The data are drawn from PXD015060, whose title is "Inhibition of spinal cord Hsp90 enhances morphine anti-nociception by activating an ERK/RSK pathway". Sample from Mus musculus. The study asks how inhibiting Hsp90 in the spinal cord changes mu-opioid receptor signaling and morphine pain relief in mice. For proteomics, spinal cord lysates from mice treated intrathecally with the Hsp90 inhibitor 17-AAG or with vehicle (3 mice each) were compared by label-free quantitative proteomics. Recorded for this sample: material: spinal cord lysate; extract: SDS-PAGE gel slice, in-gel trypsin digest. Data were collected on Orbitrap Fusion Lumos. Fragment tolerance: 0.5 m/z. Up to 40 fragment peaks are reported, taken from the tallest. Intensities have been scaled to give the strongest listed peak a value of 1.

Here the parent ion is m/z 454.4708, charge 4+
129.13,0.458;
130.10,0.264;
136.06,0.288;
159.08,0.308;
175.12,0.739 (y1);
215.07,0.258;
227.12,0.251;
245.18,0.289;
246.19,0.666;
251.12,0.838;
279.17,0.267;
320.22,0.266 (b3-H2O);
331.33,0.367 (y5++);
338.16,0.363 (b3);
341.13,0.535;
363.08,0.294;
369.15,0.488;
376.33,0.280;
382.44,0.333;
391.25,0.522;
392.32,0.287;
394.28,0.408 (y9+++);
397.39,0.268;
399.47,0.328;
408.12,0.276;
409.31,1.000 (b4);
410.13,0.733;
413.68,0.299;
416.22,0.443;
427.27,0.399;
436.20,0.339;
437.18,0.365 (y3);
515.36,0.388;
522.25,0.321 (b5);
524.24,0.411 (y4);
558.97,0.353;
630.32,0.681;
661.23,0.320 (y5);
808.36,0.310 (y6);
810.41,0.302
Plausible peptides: {"EAHAILPM[Oxidation]QFHSFDR": "confident, 99%"}
Precursor error: -1.6 ppm; Matched intensity: 30%; Protein: Neurobeachin (Nbea, Q9EPN1); Location: 1765-1779; Residues the ladder does not order: E1-H3, P7-Q9, F13-D14